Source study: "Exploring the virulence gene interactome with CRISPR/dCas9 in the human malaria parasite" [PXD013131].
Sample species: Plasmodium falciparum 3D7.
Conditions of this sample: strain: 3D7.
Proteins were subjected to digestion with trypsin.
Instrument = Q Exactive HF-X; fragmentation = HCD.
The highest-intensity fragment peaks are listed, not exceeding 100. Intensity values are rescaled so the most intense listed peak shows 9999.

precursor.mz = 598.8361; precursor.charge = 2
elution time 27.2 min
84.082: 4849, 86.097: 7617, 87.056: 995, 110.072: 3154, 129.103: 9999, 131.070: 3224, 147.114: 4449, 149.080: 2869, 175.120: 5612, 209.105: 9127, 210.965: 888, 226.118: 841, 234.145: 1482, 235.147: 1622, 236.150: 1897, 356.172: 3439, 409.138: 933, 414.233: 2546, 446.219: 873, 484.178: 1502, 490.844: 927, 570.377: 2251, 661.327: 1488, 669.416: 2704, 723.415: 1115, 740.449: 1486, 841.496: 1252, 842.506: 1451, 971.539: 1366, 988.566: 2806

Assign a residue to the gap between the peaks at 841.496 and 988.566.
A difference of 147.070 is observed; it matches phenylalanine (F), residue mass 147.068.

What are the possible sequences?
AHFTAPAGLRR
Conf.: near certain
Other possibilities: none

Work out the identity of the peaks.
175.120 [y1 +R]; 669.416 [y6]; 740.449 [y7 +A]; 841.496 [y8 +T]; 988.566 [y9 +F]; 209.105 [b2 +AH]; 356.172 [b3 +F]; 723.415 [y7-NH3]; 971.539 [y9-NH3]; 226.118 [internal PAG]; 86.097 [Imm-L/I]; 110.072 [Imm-H]

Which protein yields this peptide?
60S ribosomal protein L26, putative (PF3D7_0312800, O77364), residues 17 to 27.